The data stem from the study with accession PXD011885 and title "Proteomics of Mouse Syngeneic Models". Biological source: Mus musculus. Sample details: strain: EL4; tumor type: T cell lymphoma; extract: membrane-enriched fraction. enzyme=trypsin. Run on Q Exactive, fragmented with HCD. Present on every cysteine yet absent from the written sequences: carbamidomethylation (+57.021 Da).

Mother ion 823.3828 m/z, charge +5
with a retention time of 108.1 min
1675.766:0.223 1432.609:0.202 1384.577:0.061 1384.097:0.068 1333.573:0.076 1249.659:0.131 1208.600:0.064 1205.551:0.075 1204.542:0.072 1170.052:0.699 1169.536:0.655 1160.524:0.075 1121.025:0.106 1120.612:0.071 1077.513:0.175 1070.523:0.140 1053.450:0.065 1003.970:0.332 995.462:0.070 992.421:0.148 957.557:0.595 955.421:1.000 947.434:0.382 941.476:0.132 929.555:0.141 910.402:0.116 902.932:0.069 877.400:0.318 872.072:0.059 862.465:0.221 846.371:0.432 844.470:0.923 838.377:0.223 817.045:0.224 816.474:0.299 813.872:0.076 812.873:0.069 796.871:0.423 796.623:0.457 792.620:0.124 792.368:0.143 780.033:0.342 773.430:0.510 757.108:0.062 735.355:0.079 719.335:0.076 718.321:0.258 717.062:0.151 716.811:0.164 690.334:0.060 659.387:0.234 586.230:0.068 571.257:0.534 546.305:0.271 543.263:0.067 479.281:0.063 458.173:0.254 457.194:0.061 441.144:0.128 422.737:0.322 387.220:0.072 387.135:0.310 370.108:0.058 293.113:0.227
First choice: RFEIINAIYEPTEEECEWKPDEEDEVSEELKEK (confidence 90%)
Calculated mass: 4111.8732 Da | Precursor error: +1.1 ppm | Cleavages seen: 14 of 32 | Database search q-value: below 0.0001 | Protein's organism: Mus musculus
What each peak is:
y23^3	955.421
b7	844.470
b8	957.557
b6	773.430
y20^3	846.371
b7^2	422.737
a7	816.474
b4	546.305
b5	659.387
internal YE	293.113
y14^2	838.377
y14	1675.766
y7	862.465
y23^2	1432.609
a8	929.555
b10	1249.659
y21^2	1333.573
y19^2	1204.542
b6^2	387.220
b9	1120.612
y16^2	995.462
y22^2	1384.097
b8^2	479.281
internal EPTE	457.194